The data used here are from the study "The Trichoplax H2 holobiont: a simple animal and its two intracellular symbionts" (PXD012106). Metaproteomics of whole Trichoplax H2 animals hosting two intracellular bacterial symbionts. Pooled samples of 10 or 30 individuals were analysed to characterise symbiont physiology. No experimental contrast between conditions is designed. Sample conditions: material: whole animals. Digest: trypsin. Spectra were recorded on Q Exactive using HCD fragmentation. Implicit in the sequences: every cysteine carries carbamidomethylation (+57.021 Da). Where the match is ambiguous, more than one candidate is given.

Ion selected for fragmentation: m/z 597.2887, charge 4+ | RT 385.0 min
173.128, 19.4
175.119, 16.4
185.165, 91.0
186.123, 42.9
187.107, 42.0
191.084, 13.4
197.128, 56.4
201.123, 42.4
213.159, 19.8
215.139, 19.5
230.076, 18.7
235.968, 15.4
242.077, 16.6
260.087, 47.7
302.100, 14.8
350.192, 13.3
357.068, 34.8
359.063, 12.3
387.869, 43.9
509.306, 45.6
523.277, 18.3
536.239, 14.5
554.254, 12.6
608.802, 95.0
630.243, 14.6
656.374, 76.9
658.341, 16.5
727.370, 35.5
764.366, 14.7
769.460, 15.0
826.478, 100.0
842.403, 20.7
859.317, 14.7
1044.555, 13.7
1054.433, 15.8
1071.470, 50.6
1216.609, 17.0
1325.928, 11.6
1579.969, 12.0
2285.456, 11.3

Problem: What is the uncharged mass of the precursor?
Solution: Neutral mass = 4 × (m/z − 1.00728) = 2385.126 Da.

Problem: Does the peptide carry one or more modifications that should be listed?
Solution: Negative.

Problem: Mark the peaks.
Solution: y4 = 509.31, y5 = 656.37, y6 = 769.46, y7 = 826.48, y9 = 1044.56, y11 = 1216.61, y11²⁺ = 608.80, y12²⁺ = 658.34, b2 = 213.16, b6 = 727.37, b7 = 842.40, b9 = 1071.47, b9²⁺ = 536.24, y14-NH3²⁺ = 764.37, b9-NH3 = 1054.43, a2 = 185.17, internal ND = 230.08, internal GDS-H2O = 242.08, internal GDS = 260.09

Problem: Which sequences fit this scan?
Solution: VIRNDEDNDVGDSMGIFSFKK (prob. 0.99)

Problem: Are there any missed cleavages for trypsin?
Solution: The enzyme failed to cut after R3 and K20, giving a count of 2.

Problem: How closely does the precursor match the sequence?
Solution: -0.6 ppm, based on a calculated m/z of 597.2890.